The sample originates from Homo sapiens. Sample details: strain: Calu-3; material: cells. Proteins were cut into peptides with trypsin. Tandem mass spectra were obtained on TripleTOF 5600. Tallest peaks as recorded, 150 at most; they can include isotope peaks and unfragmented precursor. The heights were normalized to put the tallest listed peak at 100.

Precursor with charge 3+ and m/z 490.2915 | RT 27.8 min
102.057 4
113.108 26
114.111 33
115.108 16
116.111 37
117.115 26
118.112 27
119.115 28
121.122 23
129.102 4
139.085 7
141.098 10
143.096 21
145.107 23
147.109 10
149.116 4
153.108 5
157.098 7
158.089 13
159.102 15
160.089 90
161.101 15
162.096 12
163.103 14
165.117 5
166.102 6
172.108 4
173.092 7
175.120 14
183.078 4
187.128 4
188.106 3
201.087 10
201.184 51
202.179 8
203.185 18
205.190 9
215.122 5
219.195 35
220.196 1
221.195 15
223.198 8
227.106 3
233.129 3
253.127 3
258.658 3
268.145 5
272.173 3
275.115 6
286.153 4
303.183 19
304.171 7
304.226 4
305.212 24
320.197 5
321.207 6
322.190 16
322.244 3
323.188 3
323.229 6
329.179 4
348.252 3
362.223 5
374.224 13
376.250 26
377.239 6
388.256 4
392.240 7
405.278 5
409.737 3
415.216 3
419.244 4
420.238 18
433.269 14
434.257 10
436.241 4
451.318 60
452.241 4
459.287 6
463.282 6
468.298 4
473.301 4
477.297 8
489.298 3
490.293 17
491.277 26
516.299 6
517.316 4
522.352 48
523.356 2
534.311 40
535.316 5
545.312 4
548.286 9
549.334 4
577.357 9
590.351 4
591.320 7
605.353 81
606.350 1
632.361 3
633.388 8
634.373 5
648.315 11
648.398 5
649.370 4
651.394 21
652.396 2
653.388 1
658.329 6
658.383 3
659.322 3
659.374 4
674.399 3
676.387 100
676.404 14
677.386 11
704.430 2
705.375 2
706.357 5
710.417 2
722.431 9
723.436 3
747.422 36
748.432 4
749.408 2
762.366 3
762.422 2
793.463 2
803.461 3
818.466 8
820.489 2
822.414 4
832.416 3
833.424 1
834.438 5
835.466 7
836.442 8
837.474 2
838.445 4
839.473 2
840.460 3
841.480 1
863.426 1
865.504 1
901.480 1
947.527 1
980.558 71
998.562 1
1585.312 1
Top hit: [+304.2054]-ATGAAAAEAK[+304.2054] [99%]
Molecular formula: C49[13C]14H109N17[15N]2O20
Error: +1.4 ppm
Backbone bonds with an ion: 9 of 9
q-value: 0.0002
From protein: ATP-binding cassette sub-family F member 1 (ABCF1, Q8NE71)
Protein positions: 421-430
Fragment ions: tag reporter 113.108; tag reporter 114.111; tag reporter 115.108; tag reporter 116.111; tag reporter 117.115; tag reporter 118.112; tag reporter 119.115; tag reporter 121.122; cleaved tag 305.212; a1 348.252; b1 376.250; y1 451.318; b2-H2O 459.287; b2 477.297; b3-H2O 516.299; y2 522.352; y2 isotope 523.356; b3 534.311; b3 isotope 535.316; a4 577.357; b4 605.353; y3-H2O 633.388; y3-NH3 634.373; a5 648.398; y3 651.394; y3 isotope 652.396; b5-H2O 658.383; b5 676.387; b5 isotope 677.386; y4-H2O 704.430; y4 722.431; y4 isotope 723.436; b6 747.422; b6 isotope 748.432; y5 793.463; b7 818.466